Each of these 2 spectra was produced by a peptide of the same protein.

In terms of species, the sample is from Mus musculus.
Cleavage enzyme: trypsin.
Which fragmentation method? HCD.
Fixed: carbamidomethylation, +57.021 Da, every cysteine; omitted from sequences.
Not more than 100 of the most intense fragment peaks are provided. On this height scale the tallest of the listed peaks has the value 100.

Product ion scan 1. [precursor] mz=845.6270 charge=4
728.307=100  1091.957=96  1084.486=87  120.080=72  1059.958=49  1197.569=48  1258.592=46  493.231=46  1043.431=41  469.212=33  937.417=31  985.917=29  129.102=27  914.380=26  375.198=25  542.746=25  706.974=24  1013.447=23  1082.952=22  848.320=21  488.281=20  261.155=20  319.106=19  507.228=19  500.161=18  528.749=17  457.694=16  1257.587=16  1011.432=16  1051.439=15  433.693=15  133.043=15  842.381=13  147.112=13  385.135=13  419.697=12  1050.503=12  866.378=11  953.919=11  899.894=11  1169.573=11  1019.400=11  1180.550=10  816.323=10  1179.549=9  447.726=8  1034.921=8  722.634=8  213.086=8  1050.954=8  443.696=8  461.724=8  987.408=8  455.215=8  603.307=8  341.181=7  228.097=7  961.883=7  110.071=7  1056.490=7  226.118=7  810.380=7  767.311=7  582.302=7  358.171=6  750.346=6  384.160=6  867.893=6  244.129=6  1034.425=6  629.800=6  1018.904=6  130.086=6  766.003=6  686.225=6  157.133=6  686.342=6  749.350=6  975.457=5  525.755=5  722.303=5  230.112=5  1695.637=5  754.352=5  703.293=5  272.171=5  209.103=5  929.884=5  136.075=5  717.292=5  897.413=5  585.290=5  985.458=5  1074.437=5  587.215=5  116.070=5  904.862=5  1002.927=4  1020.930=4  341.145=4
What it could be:
#1 FPSLHGDCVALPN[Deamidated]GDDGECRGNLFM[Oxidation]DINNK (98%)
Peak identities: immonium H = 110.071, immonium F = 120.080, y1-H2O+ = 129.102, y1-NH3+ = 130.086, immonium C(cam) = 133.043, y1+ = 147.112, int PN[Deamidated] = 213.086, y2-NH3+ = 244.129, y2+ = 261.155, y3-NH3+ = 358.171, y3+ = 375.198, int PN[Deamidated]GD = 385.135, b8++ = 457.694, y4+ = 488.281, int PN[Deamidated]GDD = 500.161, b9++ = 507.228, b10++ = 542.746, b5+ = 582.302, y5+ = 603.307, y6-CH4SO+ = 686.342, y19+++ = 728.307, y12++ = 749.350, y6+ = 750.346, b7+ = 754.352, y20+++ = 766.003, y14-CH4SO++ = 810.380, y14++ = 842.381, y15-CH4SO++ = 867.893, y7+ = 897.413, y15++ = 899.894, b8+ = 914.380, y17-CH4SO++ = 953.919, a9+ = 985.458, y17++ = 985.917, y18-CH4SO++ = 1011.432, b9+ = 1013.447, y18-H2O++ = 1034.425, y18-NH3++ = 1034.921, y18++ = 1043.431, a10+ = 1056.490, y19-CH4SO++ = 1059.958, y19-H2O++ = 1082.952, b10+ = 1084.486, y19++ = 1091.957, a11+ = 1169.573, b11-H2O+ = 1179.549, b11-H2O+ isotope = 1180.550, b11+ = 1197.569

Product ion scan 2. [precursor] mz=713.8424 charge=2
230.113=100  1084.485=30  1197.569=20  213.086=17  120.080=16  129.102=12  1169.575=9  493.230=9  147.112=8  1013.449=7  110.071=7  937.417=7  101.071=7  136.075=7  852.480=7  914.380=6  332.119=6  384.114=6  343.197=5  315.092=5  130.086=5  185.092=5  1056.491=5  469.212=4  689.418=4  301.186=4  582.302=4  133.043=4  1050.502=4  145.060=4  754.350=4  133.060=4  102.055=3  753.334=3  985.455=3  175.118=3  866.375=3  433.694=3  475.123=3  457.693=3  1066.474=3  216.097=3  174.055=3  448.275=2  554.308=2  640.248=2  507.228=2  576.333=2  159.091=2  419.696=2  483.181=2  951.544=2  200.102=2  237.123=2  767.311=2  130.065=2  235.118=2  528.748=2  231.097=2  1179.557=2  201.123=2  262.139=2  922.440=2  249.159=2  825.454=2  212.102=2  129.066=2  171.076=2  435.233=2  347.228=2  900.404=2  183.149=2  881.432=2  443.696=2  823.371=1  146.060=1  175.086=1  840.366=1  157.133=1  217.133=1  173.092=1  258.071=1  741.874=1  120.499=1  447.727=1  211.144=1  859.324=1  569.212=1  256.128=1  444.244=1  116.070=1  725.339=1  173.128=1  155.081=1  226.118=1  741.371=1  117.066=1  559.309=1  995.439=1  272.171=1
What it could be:
#1 FPSLHGDCVALPN (98%)
Peak identities: immonium H = 110.071, immonium F = 120.080, immonium C(cam) = 133.043, y1+ = 133.060, int SL-CO = 173.128, int LP-CO = 183.149, int PS = 185.092, int SL = 201.123, int LP = 211.144, y2-H2O+ = 212.102, y2-NH3+ = 213.086, a2+ = 217.133, y2+ = 230.113, y3+ = 343.197, int PSLH = 435.233, b8++ = 457.693, b9++ = 507.228, a5+ = 554.308, b5+ = 582.302, b7+ = 754.350, b8+ = 914.380, a9+ = 985.455, b9-H2O+ = 995.439, b9+ = 1013.449, a10+ = 1056.491, b10-H2O+ = 1066.474, b10+ = 1084.485, a11+ = 1169.575, b11-H2O+ = 1179.557, b11+ = 1197.569

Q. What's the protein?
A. Kininogen-1 (Kng1, O08677).

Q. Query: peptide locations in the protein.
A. FPSLHGDCVALPN (210-222), FPSLHGDCVALPNGDDGECRGNLFMDINNK (210-239).

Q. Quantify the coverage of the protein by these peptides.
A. They cover 30 of 661 residues (5%).